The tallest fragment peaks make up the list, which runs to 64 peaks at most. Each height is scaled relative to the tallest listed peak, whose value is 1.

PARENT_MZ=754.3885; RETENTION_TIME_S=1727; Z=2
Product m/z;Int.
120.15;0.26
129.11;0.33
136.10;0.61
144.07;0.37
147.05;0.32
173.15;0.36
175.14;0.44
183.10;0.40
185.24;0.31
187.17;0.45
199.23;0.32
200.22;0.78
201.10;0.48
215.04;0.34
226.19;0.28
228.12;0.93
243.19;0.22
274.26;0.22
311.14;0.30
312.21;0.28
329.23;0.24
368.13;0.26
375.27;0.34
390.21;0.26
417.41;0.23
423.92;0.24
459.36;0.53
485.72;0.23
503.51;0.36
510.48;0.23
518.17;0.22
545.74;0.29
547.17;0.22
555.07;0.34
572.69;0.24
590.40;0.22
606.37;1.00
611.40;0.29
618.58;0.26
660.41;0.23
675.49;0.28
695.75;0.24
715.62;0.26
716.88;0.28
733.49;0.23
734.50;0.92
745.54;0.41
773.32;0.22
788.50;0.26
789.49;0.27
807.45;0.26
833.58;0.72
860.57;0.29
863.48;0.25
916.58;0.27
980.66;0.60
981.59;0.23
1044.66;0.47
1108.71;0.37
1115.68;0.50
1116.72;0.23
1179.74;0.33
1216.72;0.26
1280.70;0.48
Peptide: NLTAQM[Oxidation]VQFGQVR (prob. 0.99)
PTMs: oxidation on M6
Theoretical neutral mass: 1506.7613 Da
Explained intensity: 46%
Cleavages seen: 10 of 12
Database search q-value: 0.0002
Source protein: Probable serine protease do-like (degP, P57322)
Residues: 277-289
Measured neutral mass: 1506.762 Da
Identified fragments:
- 120.15: imm F
- 175.14: y1
- 200.22: a2
- 228.12: b2
- 274.26: y2
- 311.14: b3-18
- 329.23: b3
- 368.13: y6^2
- 417.41: y7^2
- 459.36: y4
- 510.48: b5-18
- 555.07: y9^2
- 590.40: y10^2
- 606.37: y5
- 675.49: b6
- 734.50: y6
- 745.54: p-18^2
- 833.58: y7
- 980.66: y8
- 981.59: y8 iso1
- 1108.71: y9
- 1179.74: y10
- 1216.72: b11-18
- 1280.70: y11

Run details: This sample is of Buchnera aphidicola str. APS (Acyrthosiphon pisum) origin. The enzyme used for digestion was trypsin. MS/MS acquired on Orbitrap Fusion. Expect fragment mass errors of up to 0.5 m/z.